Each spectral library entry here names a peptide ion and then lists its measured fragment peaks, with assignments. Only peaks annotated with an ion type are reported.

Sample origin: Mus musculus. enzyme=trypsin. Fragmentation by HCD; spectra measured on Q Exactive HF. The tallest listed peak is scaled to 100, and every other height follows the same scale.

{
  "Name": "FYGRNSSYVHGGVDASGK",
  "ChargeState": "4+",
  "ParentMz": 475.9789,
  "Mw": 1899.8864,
  "peaks": [[110.0717, 40, "immonium H"], [120.0810, 99, "immonium F"], [129.1024, 42, "y1-H2O"], [130.0864, 22, "y1-NH3"], [136.0758, 100, "immonium Y"], [147.1128, 39, "y1"], [204.1348, 13, "y2"], [283.1439, 17, "a2"], [291.1657, 7, "y3"], [362.2031, 9, "y4"], [414.2035, 21, "y9 2+"], [530.9255, 15, "y16 3+"], [531.2576, 17, "y16 3+ iso1"], [585.2794, 19, "y17 3+"], [633.3205, 3, "y7"], [690.3362, 22, "y8"], [767.3737, 19, "y15 2+"], [827.3929, 9, "y9"]]
}
Assignment confidence: confident

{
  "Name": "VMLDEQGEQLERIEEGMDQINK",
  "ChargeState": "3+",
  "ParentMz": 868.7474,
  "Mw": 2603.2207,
  "peaks": [[101.0714, 6, "immonium Q"], [102.0556, 6, "immonium E"], [104.0533, 11, "immonium M"], [129.1020, 24, "y1-H2O"], [130.0865, 11, "y1-NH3"], [147.1126, 20, "y1"], [200.1400, 10, "int(IN-CO)"], [201.1243, 13, "int(LD-CO)"], [203.1210, 100, "a2"], [217.1368, 15, "int(ML-CO)"], [228.1338, 33, "int(IN)"], [229.1192, 11, "int(LD)"], [231.1159, 79, "b2"], [245.0771, 4, "int(DE)"], [245.1315, 5, "int(ML)"], [258.1097, 5, "int(EQ)"], [261.1557, 29, "y2"], [344.1994, 7, "b3"], [358.1631, 7, "int(LDE)"], [360.1598, 8, "int(MLD)"], [374.2418, 9, "y3"], [459.2318, 7, "b4"], [485.2717, 6, "y4-NH3"], [502.2980, 13, "y4"], [617.3207, 5, "y5"], [666.8362, 6, "y11 2+"], [731.3550, 10, "y12 2+"], [748.3743, 4, "y6"], [787.8928, 6, "y13 2+"], [805.3908, 15, "y7"], [843.4164, 8, "y14-NH3 2+"], [851.9348, 11, "y14 2+"], [916.4439, 6, "y15 2+"], [934.4380, 9, "y8"], [936.4346, 6, "y16-NH3 2+"], [944.9601, 51, "y16 2+"], [1000.4805, 18, "y17-NH3 2+"], [1008.9844, 23, "y17 2+"], [1063.4913, 10, "y9"], [1073.5099, 31, "y18 2+"], [1122.0156, 6, "y19-H2O 2+"], [1131.0258, 55, "y19 2+"], [1178.5554, 10, "y20-H2O 2+"], [1187.5691, 47, "y20 2+"], [1253.0948, 6, "y21 2+"], [1253.5955, 11, "y21 2+ iso1"]]
}
Assignment confidence: confident

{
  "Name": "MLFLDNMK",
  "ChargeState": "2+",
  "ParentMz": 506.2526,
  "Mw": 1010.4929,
  "peaks": [[104.0533, 27, "immonium M"], [120.0811, 34, "immonium F"], [129.1023, 18, "y1-H2O"], [130.0860, 11, "y1-NH3"], [147.1128, 24, "y1"], [217.1362, 100, "a2"], [230.0781, 4, "int(DN)"], [233.1646, 11, "int(LF-CO)"], [245.1312, 27, "b2"], [261.1586, 7, "int(LF)"], [278.1531, 4, "y2"], [343.1609, 5, "int(LDN)"], [375.1707, 5, "y3-NH3"], [392.1976, 10, "b3"], [620.3065, 16, "b5"], [767.3768, 42, "y6"], [880.4622, 9, "y7"]]
}
Assignment confidence: confident

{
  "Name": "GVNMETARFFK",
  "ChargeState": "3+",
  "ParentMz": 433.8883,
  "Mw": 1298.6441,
  "peaks": [[102.0555, 4, "immonium E"], [104.0531, 7, "immonium M"], [120.0808, 17, "immonium F"], [129.1023, 100, "a2"], [130.0864, 11, "y1-NH3"], [147.1127, 16, "y1"], [157.0970, 17, "b2"], [294.1818, 3, "y2"], [375.1330, 3, "int(NME)"], [385.2204, 4, "y6 2+"], [440.7341, 4, "y7-H2O 2+"], [441.2429, 3, "y3"], [449.7431, 6, "y7 2+"], [515.2621, 12, "y8 2+"], [563.7689, 7, "y9-NH3 2+"], [572.2840, 8, "y9 2+"], [668.3845, 7, "y5"], [769.4397, 23, "y6"], [880.4727, 5, "y7-H2O"], [898.4755, 23, "y7"]]
}
Assignment confidence: confident